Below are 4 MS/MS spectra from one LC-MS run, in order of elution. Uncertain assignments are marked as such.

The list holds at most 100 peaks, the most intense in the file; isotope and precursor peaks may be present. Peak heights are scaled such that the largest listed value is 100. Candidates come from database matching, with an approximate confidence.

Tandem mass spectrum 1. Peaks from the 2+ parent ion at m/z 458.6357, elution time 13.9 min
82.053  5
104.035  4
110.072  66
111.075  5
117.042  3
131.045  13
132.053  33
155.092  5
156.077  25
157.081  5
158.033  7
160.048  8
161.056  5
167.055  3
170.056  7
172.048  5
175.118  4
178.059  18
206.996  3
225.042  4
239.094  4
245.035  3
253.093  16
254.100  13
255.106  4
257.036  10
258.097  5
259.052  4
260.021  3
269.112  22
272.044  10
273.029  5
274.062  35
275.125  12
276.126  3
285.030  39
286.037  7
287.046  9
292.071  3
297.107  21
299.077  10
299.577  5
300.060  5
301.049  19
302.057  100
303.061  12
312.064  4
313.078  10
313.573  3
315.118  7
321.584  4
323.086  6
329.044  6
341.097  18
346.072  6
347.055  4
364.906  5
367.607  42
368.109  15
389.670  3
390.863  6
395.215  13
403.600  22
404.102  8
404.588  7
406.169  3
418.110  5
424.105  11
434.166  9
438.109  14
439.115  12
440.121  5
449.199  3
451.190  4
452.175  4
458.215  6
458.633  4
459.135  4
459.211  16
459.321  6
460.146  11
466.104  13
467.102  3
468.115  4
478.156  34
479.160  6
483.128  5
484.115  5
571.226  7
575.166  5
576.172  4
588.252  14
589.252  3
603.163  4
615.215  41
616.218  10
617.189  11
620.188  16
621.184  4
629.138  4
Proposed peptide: no confident match

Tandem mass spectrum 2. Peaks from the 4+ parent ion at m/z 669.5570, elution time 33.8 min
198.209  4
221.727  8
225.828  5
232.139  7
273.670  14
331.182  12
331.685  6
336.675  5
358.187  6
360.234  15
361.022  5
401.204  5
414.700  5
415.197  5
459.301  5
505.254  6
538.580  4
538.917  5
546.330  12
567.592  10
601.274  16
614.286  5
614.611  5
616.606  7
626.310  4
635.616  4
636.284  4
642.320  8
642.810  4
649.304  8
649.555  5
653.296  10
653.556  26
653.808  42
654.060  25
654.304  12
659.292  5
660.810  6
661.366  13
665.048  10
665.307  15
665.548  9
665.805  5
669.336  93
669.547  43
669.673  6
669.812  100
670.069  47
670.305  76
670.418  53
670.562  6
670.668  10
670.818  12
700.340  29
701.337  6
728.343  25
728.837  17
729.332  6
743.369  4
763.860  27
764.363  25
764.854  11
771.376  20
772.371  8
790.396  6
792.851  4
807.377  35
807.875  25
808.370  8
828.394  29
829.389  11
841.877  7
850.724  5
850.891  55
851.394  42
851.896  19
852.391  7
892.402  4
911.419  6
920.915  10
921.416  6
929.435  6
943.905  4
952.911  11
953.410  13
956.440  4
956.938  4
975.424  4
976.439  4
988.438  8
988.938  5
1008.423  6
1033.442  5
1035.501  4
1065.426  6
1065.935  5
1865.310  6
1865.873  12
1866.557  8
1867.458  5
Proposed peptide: none found

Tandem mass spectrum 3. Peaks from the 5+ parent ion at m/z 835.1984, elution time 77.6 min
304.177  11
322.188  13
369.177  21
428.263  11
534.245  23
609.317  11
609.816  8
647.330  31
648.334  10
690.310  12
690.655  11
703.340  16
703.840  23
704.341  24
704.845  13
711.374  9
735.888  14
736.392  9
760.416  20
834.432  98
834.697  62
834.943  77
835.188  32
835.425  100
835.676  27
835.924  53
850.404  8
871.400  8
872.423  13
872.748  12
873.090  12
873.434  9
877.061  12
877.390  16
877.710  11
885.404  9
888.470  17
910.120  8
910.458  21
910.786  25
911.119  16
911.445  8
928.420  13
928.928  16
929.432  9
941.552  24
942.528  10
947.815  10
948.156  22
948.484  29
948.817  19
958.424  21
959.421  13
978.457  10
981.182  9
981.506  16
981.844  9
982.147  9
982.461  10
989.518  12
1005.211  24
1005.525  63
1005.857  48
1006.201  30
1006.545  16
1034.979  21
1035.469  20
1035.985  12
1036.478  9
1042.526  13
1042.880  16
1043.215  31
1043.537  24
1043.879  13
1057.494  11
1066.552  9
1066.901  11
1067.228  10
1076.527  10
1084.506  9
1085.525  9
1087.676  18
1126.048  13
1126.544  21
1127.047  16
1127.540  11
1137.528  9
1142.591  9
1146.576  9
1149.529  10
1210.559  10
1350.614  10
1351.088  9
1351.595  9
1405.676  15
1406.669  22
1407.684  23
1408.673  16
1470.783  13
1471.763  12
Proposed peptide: unidentified

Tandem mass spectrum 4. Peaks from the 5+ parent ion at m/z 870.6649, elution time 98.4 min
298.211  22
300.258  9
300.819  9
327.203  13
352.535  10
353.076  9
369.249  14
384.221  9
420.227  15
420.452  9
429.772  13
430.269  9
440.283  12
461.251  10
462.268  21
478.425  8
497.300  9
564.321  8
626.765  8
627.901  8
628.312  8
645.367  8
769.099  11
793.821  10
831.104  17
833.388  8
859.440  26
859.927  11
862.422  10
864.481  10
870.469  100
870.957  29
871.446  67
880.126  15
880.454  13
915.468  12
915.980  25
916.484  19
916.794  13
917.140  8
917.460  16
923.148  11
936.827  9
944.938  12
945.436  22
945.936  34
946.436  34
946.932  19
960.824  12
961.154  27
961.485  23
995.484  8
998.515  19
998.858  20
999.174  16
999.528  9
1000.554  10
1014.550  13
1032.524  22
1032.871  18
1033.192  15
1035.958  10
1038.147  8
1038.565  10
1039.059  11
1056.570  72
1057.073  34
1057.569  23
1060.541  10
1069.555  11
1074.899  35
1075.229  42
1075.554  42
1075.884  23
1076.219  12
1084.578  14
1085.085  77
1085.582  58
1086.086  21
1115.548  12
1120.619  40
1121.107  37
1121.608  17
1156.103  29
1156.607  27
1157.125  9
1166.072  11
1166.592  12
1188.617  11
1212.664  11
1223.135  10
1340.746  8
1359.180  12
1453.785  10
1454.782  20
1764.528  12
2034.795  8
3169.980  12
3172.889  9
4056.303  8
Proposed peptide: unidentified

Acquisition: Taxonomy: Homo sapiens. Experimental condition: strain: HEK293; material: cell lysate; extract: GFP-Trap affinity pull-down. Enzyme used for proteolysis: trypsin. These are HCD spectra acquired on Q Exactive HF-X.